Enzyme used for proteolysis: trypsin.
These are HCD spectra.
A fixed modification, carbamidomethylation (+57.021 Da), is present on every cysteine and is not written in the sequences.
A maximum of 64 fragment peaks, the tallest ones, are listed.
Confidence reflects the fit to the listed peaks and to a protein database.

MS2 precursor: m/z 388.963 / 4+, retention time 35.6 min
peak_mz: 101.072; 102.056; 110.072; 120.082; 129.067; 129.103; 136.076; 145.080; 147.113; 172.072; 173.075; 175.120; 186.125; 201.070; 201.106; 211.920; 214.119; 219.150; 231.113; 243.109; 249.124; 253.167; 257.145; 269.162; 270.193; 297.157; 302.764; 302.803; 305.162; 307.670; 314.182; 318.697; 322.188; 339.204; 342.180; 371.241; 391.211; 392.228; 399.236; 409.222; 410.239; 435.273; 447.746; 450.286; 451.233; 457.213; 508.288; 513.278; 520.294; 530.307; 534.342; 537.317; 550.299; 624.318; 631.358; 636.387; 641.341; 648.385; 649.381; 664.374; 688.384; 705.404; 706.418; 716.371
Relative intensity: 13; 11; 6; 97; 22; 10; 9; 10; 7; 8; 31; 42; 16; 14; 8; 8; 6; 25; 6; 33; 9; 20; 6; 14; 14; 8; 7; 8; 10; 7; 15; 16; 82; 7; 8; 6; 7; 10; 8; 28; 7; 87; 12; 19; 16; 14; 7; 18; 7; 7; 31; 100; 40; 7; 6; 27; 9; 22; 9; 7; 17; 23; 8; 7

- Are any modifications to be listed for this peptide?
  Nope.

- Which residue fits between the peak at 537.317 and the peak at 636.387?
  For a gap of 99.070, the match is valine (V), with residue mass 99.068.

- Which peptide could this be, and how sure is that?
  1) LRENQEFVSFRK | secure

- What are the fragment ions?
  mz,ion
101.07,imm(Q)
102.06,imm(E)
120.08,imm(F)
129.10,y1-H2O+
147.11,y1+
253.17,b2-NH3+
257.15,b4++
269.16,y4++
270.19,b2+
318.70,y5++
371.24,a3+
391.21,SFR internal
392.23,y6++
399.24,b3+
447.75,y7-H2O++
450.29,y3+
513.28,b4+
520.29,y4-NH3+
537.32,y4+
624.32,b5-NH3+
636.39,y5+
641.34,b5+
Probably mixed in: AGNVIFR (2+), giving b2+ 129.07, y1+ 175.12, b3+ 243.11, y2+ 322.19, b4+ 342.18, y3+ 435.27, y4+ 534.34, y5+ 648.39, y6+ 705.40